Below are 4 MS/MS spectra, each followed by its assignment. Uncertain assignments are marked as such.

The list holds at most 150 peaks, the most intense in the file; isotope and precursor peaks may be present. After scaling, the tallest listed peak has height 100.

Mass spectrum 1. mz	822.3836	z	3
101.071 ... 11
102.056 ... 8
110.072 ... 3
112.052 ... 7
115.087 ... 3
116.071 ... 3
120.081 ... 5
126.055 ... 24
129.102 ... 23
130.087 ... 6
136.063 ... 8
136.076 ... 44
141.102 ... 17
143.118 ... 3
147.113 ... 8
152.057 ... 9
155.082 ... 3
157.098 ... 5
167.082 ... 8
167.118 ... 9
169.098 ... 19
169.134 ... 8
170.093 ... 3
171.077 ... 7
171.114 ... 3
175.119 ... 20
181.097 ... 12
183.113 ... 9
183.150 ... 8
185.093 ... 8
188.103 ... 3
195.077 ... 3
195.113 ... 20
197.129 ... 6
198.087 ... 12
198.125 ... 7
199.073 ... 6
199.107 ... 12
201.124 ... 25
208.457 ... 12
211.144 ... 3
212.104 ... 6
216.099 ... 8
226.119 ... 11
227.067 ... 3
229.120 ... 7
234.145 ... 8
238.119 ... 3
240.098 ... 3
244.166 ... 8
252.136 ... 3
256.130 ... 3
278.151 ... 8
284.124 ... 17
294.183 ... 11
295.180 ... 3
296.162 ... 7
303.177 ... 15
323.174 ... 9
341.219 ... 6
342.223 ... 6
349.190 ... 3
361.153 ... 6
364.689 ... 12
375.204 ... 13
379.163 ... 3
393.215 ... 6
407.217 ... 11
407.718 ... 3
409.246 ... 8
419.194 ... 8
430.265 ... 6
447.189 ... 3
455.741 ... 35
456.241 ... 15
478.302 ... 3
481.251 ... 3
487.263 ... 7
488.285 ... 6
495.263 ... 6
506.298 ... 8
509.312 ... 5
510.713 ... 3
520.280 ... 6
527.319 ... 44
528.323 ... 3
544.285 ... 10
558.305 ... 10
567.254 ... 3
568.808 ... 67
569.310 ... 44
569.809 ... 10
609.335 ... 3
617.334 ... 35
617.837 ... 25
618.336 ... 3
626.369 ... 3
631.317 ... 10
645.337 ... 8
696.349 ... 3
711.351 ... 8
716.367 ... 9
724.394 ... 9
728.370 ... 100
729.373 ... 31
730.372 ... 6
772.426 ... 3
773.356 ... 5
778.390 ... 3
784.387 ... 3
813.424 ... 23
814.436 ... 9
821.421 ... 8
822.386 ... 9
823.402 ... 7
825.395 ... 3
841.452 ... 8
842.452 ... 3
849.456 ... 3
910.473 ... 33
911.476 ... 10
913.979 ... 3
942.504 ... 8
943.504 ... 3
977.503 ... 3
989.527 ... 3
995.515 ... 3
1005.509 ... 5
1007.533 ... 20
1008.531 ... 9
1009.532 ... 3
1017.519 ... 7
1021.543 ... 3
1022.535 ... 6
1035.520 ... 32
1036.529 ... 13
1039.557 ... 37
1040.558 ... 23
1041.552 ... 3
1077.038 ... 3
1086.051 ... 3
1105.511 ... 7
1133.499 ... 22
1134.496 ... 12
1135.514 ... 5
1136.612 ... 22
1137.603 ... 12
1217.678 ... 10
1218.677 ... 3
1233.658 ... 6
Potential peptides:
1) GSVS[+79.9663]S[+79.9663]SAREPLPPPTIPSGPASGR picked at isotope +1: 30%
2) GS[+79.9663]VS[+79.9663]SSAREPLPPPTIPSGPASGR picked at isotope +1: 15%
3) GSVS[+79.9663]SS[+79.9663]AREPLPPPTIPSGPASGR picked at isotope +1: 15%
4) GS[+79.9663]VSS[+79.9663]SAREPLPPPTIPSGPASGR picked at isotope +1: 10%
Localization is not certain.
Neutral mass: 2464.129 Da (M+1 peak)
Identified fragments, taking the likeliest candidate:
  728.370 y8
  568.808 y12^2
  569.310 y12^2+i
  1039.557 y11
  617.334 y13^2
  729.373 y8+i
  617.837 y13^2+i
  1040.558 y11+i
  1133.499 b11-H3PO4
  1136.612 y12
  175.119 y1
  1134.496 b11-H3PO4+i
  364.689 y8^2
  198.087 internal ASG-H2O
  226.119 b3-H2O
  569.809 y12^2+2i
  631.317 y7
  544.285 y6
  278.151 internal PPT-H2O
  216.099 internal ASG
  409.246 internal PPTI
  102.056 imm E
  942.504 y10
  841.452 y9
  506.298 internal PPPTI
  296.162 internal PPT
  487.263 y5
  730.372 y8+2i
  520.280 y11^2
  1233.658 y13
  1022.535 y11-NH3
  393.215 internal PPPT
  238.119 internal PAS-H2O
  618.336 y13^2+2i
  256.130 internal PAS
  943.504 y10+i
  842.452 y9+i
  567.254 b11-H3PO4^2
  1021.543 y11-H2O
  510.713 b10-H3PO4^2

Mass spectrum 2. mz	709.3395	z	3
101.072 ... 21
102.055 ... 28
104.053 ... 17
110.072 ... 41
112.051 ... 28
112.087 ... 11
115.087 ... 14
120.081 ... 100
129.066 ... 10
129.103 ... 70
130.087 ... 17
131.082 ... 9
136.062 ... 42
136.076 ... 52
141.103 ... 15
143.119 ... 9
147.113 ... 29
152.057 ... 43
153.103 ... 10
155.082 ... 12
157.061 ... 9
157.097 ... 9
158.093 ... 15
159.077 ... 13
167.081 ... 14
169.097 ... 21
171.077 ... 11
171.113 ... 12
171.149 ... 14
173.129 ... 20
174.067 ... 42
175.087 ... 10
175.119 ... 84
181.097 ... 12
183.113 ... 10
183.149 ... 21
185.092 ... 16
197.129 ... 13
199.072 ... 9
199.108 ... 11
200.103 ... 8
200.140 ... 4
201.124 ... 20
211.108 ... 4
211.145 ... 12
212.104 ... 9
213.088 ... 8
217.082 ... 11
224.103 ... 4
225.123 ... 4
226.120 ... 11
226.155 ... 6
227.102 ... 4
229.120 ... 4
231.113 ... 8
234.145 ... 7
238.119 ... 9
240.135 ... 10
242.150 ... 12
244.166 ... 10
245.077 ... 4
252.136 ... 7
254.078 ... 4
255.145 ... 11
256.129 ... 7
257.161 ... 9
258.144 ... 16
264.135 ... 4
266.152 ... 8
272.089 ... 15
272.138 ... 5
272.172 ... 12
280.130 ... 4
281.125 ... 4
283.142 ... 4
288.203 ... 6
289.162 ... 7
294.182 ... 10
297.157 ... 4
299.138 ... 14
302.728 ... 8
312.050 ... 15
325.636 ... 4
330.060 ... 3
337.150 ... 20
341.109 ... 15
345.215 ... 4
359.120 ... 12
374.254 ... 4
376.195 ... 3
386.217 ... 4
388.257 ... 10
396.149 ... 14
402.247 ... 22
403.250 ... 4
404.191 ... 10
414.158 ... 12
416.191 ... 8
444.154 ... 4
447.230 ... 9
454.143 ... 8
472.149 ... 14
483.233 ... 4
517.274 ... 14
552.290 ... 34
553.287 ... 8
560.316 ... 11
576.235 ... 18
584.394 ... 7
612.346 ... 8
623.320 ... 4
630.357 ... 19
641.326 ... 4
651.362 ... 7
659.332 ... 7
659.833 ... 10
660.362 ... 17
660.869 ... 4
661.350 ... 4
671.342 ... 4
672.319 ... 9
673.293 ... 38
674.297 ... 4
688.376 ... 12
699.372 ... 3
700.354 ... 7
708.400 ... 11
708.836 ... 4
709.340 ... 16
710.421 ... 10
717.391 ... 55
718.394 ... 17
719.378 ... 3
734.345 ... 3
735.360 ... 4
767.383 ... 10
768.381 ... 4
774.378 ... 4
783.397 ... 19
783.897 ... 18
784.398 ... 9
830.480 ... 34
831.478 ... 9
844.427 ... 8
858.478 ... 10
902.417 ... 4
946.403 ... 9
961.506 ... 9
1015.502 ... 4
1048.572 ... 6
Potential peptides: not identified
Neutral mass: 2124.997 Da

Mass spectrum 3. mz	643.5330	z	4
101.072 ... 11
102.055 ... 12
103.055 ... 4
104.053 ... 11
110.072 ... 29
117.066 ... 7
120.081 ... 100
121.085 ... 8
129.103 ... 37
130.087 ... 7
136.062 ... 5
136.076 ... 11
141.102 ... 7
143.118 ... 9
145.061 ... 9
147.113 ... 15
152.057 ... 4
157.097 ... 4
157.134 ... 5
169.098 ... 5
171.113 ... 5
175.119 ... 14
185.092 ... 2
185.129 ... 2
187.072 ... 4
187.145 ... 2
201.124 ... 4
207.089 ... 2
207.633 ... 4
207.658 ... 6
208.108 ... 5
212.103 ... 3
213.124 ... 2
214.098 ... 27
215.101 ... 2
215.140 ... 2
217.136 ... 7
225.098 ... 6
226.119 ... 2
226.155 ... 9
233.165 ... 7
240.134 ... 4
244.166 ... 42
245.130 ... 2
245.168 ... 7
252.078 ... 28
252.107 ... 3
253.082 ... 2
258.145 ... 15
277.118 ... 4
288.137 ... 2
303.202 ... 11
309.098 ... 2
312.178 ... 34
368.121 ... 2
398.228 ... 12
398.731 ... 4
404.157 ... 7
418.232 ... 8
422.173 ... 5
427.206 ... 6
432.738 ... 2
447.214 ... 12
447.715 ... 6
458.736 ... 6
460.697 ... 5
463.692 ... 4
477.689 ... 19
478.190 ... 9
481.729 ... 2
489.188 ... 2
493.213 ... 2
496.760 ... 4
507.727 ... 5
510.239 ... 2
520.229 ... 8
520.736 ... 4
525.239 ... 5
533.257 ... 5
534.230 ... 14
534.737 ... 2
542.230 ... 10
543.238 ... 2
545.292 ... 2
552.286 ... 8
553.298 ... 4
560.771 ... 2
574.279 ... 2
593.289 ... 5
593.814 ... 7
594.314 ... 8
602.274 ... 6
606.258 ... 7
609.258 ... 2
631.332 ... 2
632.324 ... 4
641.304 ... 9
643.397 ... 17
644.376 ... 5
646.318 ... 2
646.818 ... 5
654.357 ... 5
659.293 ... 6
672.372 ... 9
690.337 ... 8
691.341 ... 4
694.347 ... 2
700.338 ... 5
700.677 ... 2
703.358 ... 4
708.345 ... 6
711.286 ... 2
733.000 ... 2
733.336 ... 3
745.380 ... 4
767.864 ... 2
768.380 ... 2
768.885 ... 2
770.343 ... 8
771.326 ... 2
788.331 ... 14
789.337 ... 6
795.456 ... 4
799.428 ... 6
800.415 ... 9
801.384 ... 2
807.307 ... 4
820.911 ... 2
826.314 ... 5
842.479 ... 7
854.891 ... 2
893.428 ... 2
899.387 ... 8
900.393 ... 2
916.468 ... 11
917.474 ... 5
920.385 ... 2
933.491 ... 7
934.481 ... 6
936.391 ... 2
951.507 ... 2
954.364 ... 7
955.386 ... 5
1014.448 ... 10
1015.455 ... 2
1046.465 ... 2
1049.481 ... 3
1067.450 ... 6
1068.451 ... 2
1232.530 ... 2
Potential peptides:
1) SGIFSSHHDDQLVSS[+79.9663]PSQRT[+79.9663]PK picked at isotope +1: 50%
2) SGIFSSHHDDQLVS[+79.9663]SPSQRT[+79.9663]PK picked at isotope +1: 20%
3) SGIFSSHHDDQLVSS[+79.9663]PS[+79.9663]QRTPK picked at isotope +1: 15%
Localization is not certain.
Neutral mass: 2570.103 Da (M+1 peak)
Identified fragments, taking the likeliest candidate:
  120.081 imm F
  244.166 y2
  129.103 y1-H2O
  110.072 imm H
  258.145 b3
  147.113 y1
  447.214 y7^2
  398.228 y7-H3PO4^2
  101.072 imm Q
  542.230 b10^2
  226.155 y2-H2O
  145.061 b2
  121.085 imm F+i
  117.066 a2
  606.258 b11^2
  245.168 y2+i
  130.087 y1-NH3
  447.715 y7^2+i
  427.206 b8^2
  525.239 y9-H3PO4^2
  240.134 b3-H2O
  398.731 y7-H3PO4^2+i
  795.456 y7-H3PO4
  1049.481 y9-H3PO4
  368.121 internal HDD
  893.428 y7
  481.729 y8-H3PO4^2

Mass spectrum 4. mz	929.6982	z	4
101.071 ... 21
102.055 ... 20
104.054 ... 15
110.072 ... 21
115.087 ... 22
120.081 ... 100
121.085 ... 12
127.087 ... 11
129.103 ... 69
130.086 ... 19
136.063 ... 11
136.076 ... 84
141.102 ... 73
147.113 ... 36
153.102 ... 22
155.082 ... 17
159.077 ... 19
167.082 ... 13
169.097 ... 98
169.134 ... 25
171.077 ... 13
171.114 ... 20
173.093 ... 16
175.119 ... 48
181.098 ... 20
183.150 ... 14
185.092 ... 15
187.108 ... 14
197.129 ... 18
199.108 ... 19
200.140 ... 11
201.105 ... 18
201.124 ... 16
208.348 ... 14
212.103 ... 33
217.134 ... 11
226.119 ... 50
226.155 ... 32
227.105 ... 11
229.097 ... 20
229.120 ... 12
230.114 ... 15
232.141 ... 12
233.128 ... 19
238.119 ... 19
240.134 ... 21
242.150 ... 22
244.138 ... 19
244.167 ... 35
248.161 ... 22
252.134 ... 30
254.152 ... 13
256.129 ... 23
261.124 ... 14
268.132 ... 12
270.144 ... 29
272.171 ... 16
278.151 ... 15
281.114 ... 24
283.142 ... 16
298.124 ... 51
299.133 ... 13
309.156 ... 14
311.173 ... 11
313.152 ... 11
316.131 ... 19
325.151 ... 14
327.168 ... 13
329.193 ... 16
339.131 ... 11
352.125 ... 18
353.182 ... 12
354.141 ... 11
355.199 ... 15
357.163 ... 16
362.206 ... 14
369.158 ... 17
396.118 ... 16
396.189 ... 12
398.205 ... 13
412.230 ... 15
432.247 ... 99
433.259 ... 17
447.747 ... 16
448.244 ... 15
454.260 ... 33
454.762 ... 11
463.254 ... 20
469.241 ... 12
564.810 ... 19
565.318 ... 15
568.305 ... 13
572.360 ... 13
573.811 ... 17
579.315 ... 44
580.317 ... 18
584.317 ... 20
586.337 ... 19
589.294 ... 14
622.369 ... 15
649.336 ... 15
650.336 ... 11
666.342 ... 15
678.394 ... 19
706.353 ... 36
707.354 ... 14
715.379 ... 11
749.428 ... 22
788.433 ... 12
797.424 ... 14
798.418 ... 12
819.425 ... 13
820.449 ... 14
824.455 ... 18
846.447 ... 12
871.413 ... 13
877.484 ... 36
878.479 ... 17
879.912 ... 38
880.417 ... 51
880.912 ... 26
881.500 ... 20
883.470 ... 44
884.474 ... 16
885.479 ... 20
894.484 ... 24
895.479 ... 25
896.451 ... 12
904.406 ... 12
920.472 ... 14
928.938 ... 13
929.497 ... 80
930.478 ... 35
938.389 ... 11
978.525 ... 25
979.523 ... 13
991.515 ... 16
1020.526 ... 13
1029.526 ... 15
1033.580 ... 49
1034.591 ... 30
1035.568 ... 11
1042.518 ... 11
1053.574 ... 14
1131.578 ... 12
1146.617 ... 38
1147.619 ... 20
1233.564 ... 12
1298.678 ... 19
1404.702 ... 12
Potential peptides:
1) SRPAPITIS[+79.9663]QPPT[+79.9663]PQSSLYPMSAPATGAAVFPSTK picked at isotope +2: 30%
2) SRPAPIT[+79.9663]ISQPPT[+79.9663]PQSSLYPMSAPATGAAVFPSTK picked at isotope +2: 15%
3) SRPAPITIS[+79.9663]QPPTPQSS[+79.9663]LYPMSAPATGAAVFPSTK picked at isotope +2: 10%
4) SRPAPITIS[+79.9663]QPPTPQS[+79.9663]SLYPMSAPATGAAVFPSTK picked at isotope +2: 10%
Localization is not certain.
Neutral mass: 3714.764 Da (M+2 peak)
Identified fragments, taking the likeliest candidate:
  120.081 imm F
  432.247 y4
  136.076 imm Y
  129.103 y1-H2O
  298.124 internal PMS-H2O
  1033.580 b10-H3PO4
  579.315 y5
  1146.617 y12
  877.484 y9
  147.113 y1
  212.103 internal ATG-H2O
  252.134 internal PAT-H2O
  1034.591 b10-H3PO4+i
  270.144 internal PAT
  978.525 y10
  256.129 internal SAP
  248.161 y2
  242.150 internal AAV
  749.428 y7
  240.134 internal APA
  101.071 imm Q
  1147.619 y12+i
  238.119 internal SAP-H2O
  564.810 y12-H2O^2
  316.131 internal PMS
  130.086 y1-NH3
  244.138 b2
  580.317 y5+i
  573.811 y12^2
  412.230 b4
  622.369 b6
  230.114 internal ATG
  104.054 imm M
  820.449 y8
  362.206 b7^2
  327.168 internal SAPA
  979.523 y10+i
  398.205 internal PATGA
  896.451 y18-NH3^2
  121.085 imm F+i
  469.241 internal PATGAA
  1042.518 b19-H3PO4^2
  313.152 internal PQS

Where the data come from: Sample source (organism): Neurospora crassa. Sample conditions: strain: FGSC 2489; genotype: wild type; medium: Vogel's salts, pre-grown on 2% sucrose; treatment: D-glucose; dose: 2 mM; time: 2 minute; extract: IMAC phosphopeptide enrichment. Cleavage enzyme: trypsin. Instrument of acquisition: Q Exactive.